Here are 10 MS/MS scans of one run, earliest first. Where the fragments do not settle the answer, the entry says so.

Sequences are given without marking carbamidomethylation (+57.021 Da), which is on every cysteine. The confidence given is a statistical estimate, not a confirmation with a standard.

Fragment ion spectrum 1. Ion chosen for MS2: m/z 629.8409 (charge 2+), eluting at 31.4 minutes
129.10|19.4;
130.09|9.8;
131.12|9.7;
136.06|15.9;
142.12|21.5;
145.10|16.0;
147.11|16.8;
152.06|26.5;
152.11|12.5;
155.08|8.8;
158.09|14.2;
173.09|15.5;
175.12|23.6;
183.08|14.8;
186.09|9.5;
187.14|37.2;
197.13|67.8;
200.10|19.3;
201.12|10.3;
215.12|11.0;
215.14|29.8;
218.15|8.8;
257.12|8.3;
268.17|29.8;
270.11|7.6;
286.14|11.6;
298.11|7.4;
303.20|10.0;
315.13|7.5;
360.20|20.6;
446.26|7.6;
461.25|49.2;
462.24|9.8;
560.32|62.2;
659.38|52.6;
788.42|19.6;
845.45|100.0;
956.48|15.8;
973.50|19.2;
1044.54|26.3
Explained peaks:
175.12 y1+ +R
360.20 y4+ +AGG
461.25 y5+ +T
560.32 y6+ +V
659.38 y7+ +V
788.42 y8+ +E
845.45 y9+ +G
973.50 y10+ +Q
1044.54 y11+ +A
215.14 b2+ +LT
158.09 y1-NH3+
215.12 y2-NH3+
956.48 y10-NH3+
197.13 b2-H2O+
268.17 b3-H2O+
187.14 a2+
145.10 int. TA-CO
155.08 int. TA-H2O
173.09 int. TA
186.09 int. QG
200.10 int. AQ
201.12 int. VT
257.12 int. AQG
286.14 int. GEV
315.13 int. QGE
Suggested sequence: LTAQGEVVTAGGR
Est. probability: 99%
Chemical formula: C52H91N17O19; Cleavages seen: 9 of 12; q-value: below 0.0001

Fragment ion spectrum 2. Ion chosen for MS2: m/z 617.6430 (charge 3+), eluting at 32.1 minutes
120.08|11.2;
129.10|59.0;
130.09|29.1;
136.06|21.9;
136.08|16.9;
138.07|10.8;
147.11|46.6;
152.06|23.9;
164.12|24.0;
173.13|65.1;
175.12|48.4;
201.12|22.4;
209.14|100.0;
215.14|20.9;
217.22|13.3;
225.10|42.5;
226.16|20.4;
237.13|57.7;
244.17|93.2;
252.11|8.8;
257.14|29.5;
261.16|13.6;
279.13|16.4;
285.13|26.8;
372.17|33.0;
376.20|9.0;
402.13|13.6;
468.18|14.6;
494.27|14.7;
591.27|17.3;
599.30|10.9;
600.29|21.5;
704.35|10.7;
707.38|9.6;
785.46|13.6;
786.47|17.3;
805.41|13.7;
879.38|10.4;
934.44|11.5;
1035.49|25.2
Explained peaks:
147.11 y1+ +K
244.17 y2+ +P
237.13 b2+ +HV
494.27 b5+ +TVG
707.38 b7+ +VN
129.10 y1-H2O+
130.09 y1-NH3+
226.16 y2-H2O+
279.13 y5-NH3++
209.14 a2+
468.18 int. HTND
136.08 imm Y
Suggested sequence: HVTVGVNVGYNHTNDPK
Est. probability: 90%
Chemical formula: C80H123N25O26; Cleavages seen: 5 of 16; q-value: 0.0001

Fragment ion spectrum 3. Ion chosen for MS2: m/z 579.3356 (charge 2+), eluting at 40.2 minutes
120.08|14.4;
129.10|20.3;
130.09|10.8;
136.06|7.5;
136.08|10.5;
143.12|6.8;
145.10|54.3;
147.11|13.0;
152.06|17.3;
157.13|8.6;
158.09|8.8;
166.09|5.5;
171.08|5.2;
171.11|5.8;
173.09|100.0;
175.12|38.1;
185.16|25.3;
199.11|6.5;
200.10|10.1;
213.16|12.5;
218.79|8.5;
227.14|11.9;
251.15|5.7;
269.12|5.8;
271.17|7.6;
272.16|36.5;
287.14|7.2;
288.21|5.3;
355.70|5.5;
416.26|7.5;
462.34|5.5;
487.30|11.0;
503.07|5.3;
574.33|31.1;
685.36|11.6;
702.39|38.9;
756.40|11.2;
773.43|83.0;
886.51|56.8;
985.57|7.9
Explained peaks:
175.12 y1+ +R
288.21 y2+ +L
416.26 y3+ +Q
487.30 y4+ +A
574.33 y5+ +S
702.39 y6+ +Q
773.43 y7+ +A
886.51 y8+ +L
985.57 y9+ +V
173.09 b2+ +TA
272.16 b3+ +V
158.09 y1-NH3+
271.17 y2-NH3+
685.36 y6-NH3+
756.40 y7-NH3+
145.10 a2+
143.12 int. AV-CO
171.11 int. AV
185.16 int. VL-CO
200.10 int. AQ
213.16 int. VL
269.12 int. AQS-H2O
287.14 int. AQS
Suggested sequence: TAVLAQSAQLR
Est. probability: 99%
Chemical formula: C49H88N16O16; Cleavages seen: 9 of 10; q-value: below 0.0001

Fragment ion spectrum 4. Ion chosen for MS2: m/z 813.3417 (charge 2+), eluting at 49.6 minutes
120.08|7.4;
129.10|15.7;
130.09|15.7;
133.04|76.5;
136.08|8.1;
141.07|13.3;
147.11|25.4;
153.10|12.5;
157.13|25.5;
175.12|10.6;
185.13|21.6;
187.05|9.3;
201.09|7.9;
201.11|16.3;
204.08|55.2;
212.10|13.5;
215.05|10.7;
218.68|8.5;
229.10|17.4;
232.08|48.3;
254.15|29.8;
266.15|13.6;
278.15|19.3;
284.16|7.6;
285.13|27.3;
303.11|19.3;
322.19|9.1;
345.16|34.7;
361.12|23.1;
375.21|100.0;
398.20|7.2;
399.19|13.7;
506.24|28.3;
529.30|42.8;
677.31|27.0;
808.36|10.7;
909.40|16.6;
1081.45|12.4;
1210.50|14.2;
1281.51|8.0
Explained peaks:
147.11 y1+ +K
278.15 y2+ +M
375.21 y3+ +P
506.24 y4+ +M
677.31 y6+ +GN
808.36 y7+ +M
909.40 y8+ +T
1081.45 y10+ +GD
1210.50 y11+ +E
1281.51 y12+ +A
185.13 b2+ +IA
345.16 b3+ +C
129.10 y1-H2O+
130.09 y1-NH3+
157.13 a2+
201.09 int. AE
201.11 int. MP-CO
204.08 int. AC-CO
229.10 int. MP
232.08 int. AC
303.11 int. ACA
361.12 int. CAE
133.04 imm C(cam)
Suggested sequence: IACAEGDTMGNMPMK
Est. probability: 99%
Chemical formula: C64H108N18O23S4; Cleavages seen: 11 of 14; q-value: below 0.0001

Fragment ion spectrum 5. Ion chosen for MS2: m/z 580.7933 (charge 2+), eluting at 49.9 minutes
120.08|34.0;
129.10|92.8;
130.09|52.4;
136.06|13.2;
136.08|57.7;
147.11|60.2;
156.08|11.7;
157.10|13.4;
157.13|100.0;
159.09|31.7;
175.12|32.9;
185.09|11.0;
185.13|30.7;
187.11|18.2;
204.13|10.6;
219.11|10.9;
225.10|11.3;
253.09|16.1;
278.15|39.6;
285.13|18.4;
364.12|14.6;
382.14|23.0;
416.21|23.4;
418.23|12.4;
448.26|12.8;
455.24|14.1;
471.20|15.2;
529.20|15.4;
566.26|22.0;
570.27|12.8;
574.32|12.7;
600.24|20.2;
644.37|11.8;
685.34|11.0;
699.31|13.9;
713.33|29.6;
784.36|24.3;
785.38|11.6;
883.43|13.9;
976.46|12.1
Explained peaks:
147.11 y1+ +K
278.15 y2+ +M
448.26 y4+ +AV
976.46 y8+
185.13 b2+ +AL
566.26 b5+ +EDH
713.33 b6+ +F
784.36 b7+ +A
883.43 b8+ +V
129.10 y1-H2O+
130.09 y1-NH3+
157.13 a2+
219.11 int. FA
225.10 int. DH-CO
253.09 int. DH
285.13 int. HF
364.12 int. EDH-H2O
382.14 int. EDH
455.24 int. HFAV
471.20 int. DHFA
120.08 imm F
Suggested sequence: ALEDHFAVMK
Est. probability: 99%
Chemical formula: C52H81N13O15S; Cleavages seen: 6 of 9; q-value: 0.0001

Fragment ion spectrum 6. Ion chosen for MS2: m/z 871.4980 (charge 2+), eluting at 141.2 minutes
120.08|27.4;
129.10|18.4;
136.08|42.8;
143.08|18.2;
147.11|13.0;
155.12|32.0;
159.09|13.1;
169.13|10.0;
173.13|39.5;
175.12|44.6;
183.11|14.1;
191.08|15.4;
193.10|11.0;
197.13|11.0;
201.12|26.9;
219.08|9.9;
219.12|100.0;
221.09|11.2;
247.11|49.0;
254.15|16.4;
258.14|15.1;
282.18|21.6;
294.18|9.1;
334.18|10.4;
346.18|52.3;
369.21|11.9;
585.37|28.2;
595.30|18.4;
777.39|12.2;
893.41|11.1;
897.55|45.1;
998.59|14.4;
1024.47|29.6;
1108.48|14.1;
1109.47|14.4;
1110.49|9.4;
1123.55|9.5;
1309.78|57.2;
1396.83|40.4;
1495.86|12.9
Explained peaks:
175.12 y1+ +R
897.55 y8+
998.59 y9+ +T
1309.78 y12+ +PTL
1396.83 y13+ +S
1495.86 y14+ +V
247.11 b2+ +M[+15.9949]V
346.18 b3+ +V
183.11 b2-CH4SO+
282.18 b3-CH4SO+
369.21 b4-CH4SO+
219.12 a2+
173.13 int. SL-CO
201.12 int. SL
Suggested sequence: M[+15.9949]VVSPTLTPILAQSLR
Est. probability: 90%
Chemical formula: C77H136N20O23S; Cleavages seen: 6 of 15; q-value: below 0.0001

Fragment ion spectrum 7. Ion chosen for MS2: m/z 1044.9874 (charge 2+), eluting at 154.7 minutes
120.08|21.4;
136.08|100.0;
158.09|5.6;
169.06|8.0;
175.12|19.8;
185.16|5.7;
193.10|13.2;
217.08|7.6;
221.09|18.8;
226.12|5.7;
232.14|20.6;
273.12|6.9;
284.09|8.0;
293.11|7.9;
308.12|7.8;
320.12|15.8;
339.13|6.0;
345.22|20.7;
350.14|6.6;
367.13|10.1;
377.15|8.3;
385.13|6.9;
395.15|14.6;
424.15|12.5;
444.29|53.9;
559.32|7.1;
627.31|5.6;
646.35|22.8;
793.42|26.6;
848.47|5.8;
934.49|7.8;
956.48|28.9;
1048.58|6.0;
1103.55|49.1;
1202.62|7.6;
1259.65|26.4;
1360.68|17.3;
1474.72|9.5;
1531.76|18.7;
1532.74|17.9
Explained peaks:
175.12 y1+ +R
232.14 y2+ +G
345.22 y3+ +L
444.29 y4+ +V
559.32 y5+ +D
646.35 y6+ +S
793.42 y7+ +F
956.48 y8+ +Y
1103.55 y9+ +F
1202.62 y10+ +V
1259.65 y11+ +G
1360.68 y12+ +T
1474.72 y13+ +N
1531.76 y14+ +G
395.15 b4+
158.09 y1-NH3+
320.12 b3-H2O+
377.15 b4-H2O+
193.10 int. YG-CO
221.09 int. YG
273.12 int. GNT
308.12 int. SYG
350.14 int. FSD
120.08 imm F
136.08 imm Y
Suggested sequence: SSYGYGNTGVFYFSDVLGR
Est. probability: 99%
Chemical formula: C96H133N23O30; Cleavages seen: 15 of 18; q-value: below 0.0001

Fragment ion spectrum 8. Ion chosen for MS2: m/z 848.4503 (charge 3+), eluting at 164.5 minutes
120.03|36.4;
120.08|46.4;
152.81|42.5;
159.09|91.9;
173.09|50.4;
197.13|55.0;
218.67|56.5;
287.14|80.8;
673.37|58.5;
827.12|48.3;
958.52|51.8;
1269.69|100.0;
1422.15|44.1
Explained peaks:
673.37 y5+
958.52 y8+ +AVD
1269.69 y11+ +PTI
173.09 b2+ +TA
287.14 b3+ +N
120.08 imm F
159.09 imm W
Suggested sequence: TANVVLNTAFGWPTIAVDTHIFR
Est. probability: 60%

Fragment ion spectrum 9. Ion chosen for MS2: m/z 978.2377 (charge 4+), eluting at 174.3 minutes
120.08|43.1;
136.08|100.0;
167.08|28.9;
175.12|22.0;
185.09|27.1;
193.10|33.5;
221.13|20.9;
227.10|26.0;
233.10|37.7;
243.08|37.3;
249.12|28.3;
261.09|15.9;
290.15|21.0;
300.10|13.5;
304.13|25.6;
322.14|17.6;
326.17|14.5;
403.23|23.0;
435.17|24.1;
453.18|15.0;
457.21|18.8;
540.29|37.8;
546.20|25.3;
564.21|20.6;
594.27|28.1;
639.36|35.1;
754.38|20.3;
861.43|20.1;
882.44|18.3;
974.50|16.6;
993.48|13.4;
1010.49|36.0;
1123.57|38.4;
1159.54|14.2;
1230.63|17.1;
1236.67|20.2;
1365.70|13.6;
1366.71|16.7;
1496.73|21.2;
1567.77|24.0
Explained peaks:
175.12 y1+ +R
290.15 y2+ +D
403.23 y3+ +L
540.29 y4+ +H
639.36 y5+ +V
754.38 y6+ +D
882.44 y7+ +Q
1010.49 y8+ +Q
1123.57 y9+ +L
1236.67 y10+ +L
1365.70 y11+ +E
1496.73 y12+ +M
1567.77 y13+ +A
261.09 b2+ +EM
993.48 y8-NH3+
243.08 b2-H2O+
300.10 b3-H2O+
564.21 b5-H2O+
233.10 a2+
221.13 int. TF-CO
249.12 int. TF
304.13 int. GYT-H2O
322.14 int. GYT
453.18 int. MGYT
457.21 int. PPFD
594.27 int. PPFDH
120.08 imm F
136.08 imm Y
1366.71 y11+ 13C
Suggested sequence: EMGYTFVPPFDHPAVIAGQATLAMELLQQDVHLDR
Est. probability: 90%
Chemical formula: C176H269N45O52S2; Cleavages seen: 14 of 34; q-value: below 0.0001

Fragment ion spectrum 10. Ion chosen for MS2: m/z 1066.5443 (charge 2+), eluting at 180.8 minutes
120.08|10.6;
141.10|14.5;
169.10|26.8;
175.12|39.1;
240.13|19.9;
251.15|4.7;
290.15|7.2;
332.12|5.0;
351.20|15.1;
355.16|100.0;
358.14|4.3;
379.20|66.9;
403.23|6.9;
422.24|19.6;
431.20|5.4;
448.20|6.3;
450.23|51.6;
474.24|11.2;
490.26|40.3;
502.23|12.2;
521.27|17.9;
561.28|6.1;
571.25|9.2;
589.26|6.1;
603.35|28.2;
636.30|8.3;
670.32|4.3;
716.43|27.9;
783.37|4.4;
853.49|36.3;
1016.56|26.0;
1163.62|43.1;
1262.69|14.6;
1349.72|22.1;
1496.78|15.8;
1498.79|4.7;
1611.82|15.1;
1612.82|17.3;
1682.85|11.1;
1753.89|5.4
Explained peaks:
175.12 y1+ +R
290.15 y2+ +D
403.23 y3+ +L
490.26 y4+ +S
603.35 y5+ +I
716.43 y6+ +L
853.49 y7+ +H
1016.56 y8+ +Y
1163.62 y9+ +F
1262.69 y10+ +V
1349.72 y11+ +S
1496.78 y12+ +F
1611.82 y13+ +D
1682.85 y14+ +A
1753.89 y15+ +A
379.20 b4+
450.23 b5+ +A
521.27 b6+ +A
636.30 b7+ +D
783.37 b8+ +F
351.20 a4+
422.24 a5+
141.10 int. PA-CO
169.10 int. PA
240.13 int. PAA
251.15 int. HL
355.16 int. PAAD
448.20 int. FYH
502.23 int. PAADF
561.28 int. FYHL
589.26 int. PAADFS
120.08 imm F
1612.82 y13+ 13C
Suggested sequence: [-17.0265]-QGLPAADFSVFYHLISLDR
Est. probability: 95%
Chemical formula: C100H146N24O28; Cleavages seen: 15 of 18; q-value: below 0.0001

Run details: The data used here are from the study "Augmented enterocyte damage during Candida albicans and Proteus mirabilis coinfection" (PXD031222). Species in the dataset: Candida albicans and Proteus mirabilis HI4320. Sample conditions: strain: HI4320; medium: KBM cell culture medium; treatment: none (unconditioned medium); time: 5 h. The protein sample was treated with trypsin for digestion. Instrument: Q Exactive HF.